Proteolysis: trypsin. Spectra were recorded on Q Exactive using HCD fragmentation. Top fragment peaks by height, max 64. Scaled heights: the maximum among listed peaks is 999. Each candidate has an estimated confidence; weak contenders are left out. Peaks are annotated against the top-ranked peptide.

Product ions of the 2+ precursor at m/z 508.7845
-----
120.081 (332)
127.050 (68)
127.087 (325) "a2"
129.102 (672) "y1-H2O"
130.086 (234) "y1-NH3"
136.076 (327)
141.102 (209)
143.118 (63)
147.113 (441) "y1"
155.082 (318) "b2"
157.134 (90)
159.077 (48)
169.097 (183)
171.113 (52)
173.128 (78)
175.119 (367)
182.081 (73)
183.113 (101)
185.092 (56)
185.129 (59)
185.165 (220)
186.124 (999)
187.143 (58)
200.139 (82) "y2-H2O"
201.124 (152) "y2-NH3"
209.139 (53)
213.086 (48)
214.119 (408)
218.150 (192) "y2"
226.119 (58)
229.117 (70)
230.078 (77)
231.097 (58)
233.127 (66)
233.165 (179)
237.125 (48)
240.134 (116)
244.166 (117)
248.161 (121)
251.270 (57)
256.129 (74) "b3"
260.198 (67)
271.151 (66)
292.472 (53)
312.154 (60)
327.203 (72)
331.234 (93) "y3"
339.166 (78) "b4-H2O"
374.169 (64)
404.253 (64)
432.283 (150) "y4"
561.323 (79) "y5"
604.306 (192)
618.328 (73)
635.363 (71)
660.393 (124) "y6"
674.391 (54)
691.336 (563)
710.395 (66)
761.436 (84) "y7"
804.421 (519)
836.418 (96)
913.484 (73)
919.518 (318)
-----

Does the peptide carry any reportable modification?
No, none to report.

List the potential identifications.
PGTTVETLAK - 99%